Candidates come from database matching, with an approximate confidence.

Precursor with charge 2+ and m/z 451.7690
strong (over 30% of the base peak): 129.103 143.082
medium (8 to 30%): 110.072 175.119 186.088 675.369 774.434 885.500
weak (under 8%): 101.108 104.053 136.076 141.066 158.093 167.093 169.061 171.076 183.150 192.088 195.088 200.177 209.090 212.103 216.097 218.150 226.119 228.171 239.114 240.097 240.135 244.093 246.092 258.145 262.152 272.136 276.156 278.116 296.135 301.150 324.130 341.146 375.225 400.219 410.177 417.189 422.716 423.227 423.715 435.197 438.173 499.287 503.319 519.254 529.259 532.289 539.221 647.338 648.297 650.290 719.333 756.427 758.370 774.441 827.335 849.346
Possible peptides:
* KVGDKVEK 90%
Modified residues: none
Chemical formula: C39H71N11O13
Calculated monoisotopic mass: 901.5233 Da
Matched intensity: 27%
Backbone bonds with an ion: 6 of 7
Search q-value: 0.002
Fragment annotation: 129.103 [y1-H2O+], 774.434 [y7+], 675.369 [y6+], 400.219 [b4+], 258.145 [y2-H2O+], 503.319 [y4+], 101.108 [a1+], 276.156 [y2+], 375.225 [y3+], 228.171 [b2+], 756.427 [b7+], 200.177 [a2+]

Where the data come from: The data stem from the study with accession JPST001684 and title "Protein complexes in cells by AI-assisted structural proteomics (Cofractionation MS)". The sample was obtained from Bacillus subtilis subsp. subtilis str. 168. Experimental condition: strain: 168. The protease used was trypsin. Instrument | Q Exactive.